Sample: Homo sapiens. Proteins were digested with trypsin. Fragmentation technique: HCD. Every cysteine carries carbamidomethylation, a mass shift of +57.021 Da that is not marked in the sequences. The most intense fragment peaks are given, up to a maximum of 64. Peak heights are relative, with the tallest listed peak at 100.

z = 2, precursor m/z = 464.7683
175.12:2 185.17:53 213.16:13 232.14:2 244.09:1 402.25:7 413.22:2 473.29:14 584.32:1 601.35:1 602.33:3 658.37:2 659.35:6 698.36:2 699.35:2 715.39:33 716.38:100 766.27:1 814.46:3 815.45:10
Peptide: LVGGQ(deam)AGLGR
How sure: firm
Formula: C39H69N13O13 | Monoisotopic mass: 927.5138 Da | Error: +8.9 ppm | Explained intensity: 82% | Source protein: EMILIN-1 (EMILIN1, Q9Y6C2) | Organism: Homo sapiens
Fragment assignments: y1 175.12, y2 232.14, y4 402.25, y5 473.29, y6 602.33, y7 659.35, y8 716.38, y9 815.45, b2 213.16, y8-NH3 699.35, a2 185.17, internal-GGQ(deam) 244.09